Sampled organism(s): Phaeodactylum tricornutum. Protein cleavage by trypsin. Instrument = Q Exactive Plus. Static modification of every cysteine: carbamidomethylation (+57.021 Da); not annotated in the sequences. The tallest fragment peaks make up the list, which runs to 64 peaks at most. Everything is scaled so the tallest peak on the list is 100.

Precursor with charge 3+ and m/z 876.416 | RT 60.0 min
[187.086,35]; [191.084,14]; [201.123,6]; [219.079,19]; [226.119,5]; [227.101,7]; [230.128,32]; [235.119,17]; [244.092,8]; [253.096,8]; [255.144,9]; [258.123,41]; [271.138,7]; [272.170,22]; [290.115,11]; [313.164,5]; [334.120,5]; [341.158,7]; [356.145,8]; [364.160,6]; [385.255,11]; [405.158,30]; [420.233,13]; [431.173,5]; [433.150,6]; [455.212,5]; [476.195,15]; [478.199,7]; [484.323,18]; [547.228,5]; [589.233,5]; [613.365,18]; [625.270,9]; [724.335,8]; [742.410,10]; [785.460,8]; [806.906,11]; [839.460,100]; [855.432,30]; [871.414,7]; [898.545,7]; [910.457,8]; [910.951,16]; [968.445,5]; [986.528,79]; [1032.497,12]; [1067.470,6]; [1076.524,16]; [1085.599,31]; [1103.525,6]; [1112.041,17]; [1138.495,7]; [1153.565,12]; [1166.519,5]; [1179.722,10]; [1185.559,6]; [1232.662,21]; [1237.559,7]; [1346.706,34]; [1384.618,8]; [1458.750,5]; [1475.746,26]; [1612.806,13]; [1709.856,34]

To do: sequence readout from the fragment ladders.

Precursor record: m/z 876.416 | charge 3+ | neutral mass 2626.226 Da.

The y-ion series, read from the C-terminus, with a start of 19.018 (water plus a proton):
y2 272.170: +253.152 = a gap consistent with P + R
y3 385.255: +113.085 = L/I
y4 484.323: +99.068 = V
y5 613.365: +129.042 = E
y6 742.410: +129.045 = E
y7 839.460: +97.050 = P
y8 986.528: +147.068 = F
y9 1085.599: +99.071 = V
y10 1232.662: +147.063 = F
y11 1346.706: +114.044 = N
y12 1475.746: +129.040 = E
y13 1612.806: +137.060 = H
y14 1709.856: +97.050 = P
Mass difference, last y ion to MH+: 917.38 = a gap that this step does not resolve

b series, N-terminal residue first, counted from a proton (1.007):
b2 258.123: +257.116 = a gap consistent with A + W, or E + Q
b3 405.158: +147.035 = M(+15.99)
b4 476.195: +71.037 = A
b5 547.228: +71.033 = A

Between the cleavages of b 547.228 and y 1709.856, by the precursor mass: 371.16 = a gap that this step does not resolve

These singly charged ions give only part of the sequence: (257.116 Da)M[+15.9949]AA(371.16 Da)PHENFVFPEEVL(253.152 Da). Mass does not tell L from I, so L stands for either.

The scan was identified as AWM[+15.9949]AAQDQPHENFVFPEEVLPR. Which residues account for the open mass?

257.116: AW, 257.116 by calculation
371.16: QDQ, 371.144 by calculation
253.152: PR, 253.154 by calculation
Total: 2626.227 Da calculated, 2626.226 Da from the precursor.

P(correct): 0.99
Fragment matches: internal-M[+15.9949]A-CO at 191.084, internal-M[+15.9949]A at 219.079, internal-QP at 226.119, internal-PE at 227.101, a2 at 230.128, internal-PH at 235.119, internal-QD at 244.092, y2-NH3 at 255.144, b2 at 258.123, internal-AAQ at 271.138, y2 at 272.170, internal-M[+15.9949]AA at 290.115, internal-WM[+15.9949] at 334.120, b3-CH4SO at 341.158, internal-PEE at 356.145, internal-PHE at 364.160, y3 at 385.255, b3 at 405.158, y7 2+ at 420.233, internal-PEEV at 455.212, b4 at 476.195, y4 at 484.323, b5 at 547.228, y5 at 613.365, internal-PHENF at 625.270, internal-PHENFV at 724.335, y6 at 742.410, y13 2+ at 806.906, y7 at 839.460, y14 2+ at 855.432, y15-H2O 2+ at 910.457, y15-NH3 2+ at 910.951, y8 at 986.528, y17-NH3 2+ at 1032.497, y18 2+ at 1076.524, y9 at 1085.599, y19-NH3 2+ at 1103.525, y19 2+ at 1112.041, y20-CH4SO 2+ at 1153.565, y20 2+ at 1185.559, y10 at 1232.662, y11 at 1346.706, y12 at 1475.746, y13 at 1612.806, y14 at 1709.856